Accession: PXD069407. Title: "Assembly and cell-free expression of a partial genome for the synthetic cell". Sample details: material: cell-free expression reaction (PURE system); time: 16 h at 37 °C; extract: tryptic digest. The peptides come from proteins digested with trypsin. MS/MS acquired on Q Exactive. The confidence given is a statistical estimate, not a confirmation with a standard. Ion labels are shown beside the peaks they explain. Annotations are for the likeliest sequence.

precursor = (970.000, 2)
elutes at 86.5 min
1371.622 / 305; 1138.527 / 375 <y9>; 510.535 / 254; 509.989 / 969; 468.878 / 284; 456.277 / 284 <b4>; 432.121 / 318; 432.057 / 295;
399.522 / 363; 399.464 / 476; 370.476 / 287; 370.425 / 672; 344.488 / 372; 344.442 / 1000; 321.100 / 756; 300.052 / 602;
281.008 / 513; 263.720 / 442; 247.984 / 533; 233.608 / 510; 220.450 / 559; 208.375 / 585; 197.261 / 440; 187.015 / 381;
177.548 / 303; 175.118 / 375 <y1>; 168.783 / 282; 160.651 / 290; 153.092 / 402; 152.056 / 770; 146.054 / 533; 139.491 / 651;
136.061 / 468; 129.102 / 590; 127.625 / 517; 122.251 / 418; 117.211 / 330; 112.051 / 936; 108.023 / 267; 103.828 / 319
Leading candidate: KLVDITMTQNQITYDR [60%]